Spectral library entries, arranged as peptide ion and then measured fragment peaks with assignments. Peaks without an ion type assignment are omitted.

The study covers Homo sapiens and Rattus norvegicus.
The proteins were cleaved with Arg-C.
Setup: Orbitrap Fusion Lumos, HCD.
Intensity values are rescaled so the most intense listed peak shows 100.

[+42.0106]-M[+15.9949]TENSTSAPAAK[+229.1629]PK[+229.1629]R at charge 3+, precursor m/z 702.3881
[162.058, 8%] = a1
[175.119, 11%] = y1
[190.054, 100%] = b1
[227.104, 9%] = b2-CH4SO
[230.171, 28%] = intact tag
[273.093, 17%] = b2-H2O
[291.104, 18%] = b2
[345.146, 11%] = int. TEN
[402.142, 13%] = b3-H2O
[420.152, 6%] = b3
[562.686, 7%] = y12+++
[604.904, 9%] = y7-NH3++
[612.416, 14%] = y3-NH3
[613.422, 62%] = y7++
[621.218, 6%] = b5
[629.441, 15%] = y3
[639.383, 29%] = y14+++
[648.941, 24%] = y8++
[692.462, 28%] = y9++
[696.401, 19%] = prec-H2O+++
[742.988, 46%] = y10++
[786.501, 48%] = y11++
[835.017, 16%] = y12-NH3++
[843.527, 78%] = y12++
[899.531, 7%] = y13-NH3++
[908.057, 18%] = y13++
[950.053, 8%] = y14-NH3++
[958.575, 43%] = y14++
[1208.820, 6%] = y7-NH3
[1225.844, 19%] = y7
How sure: very strong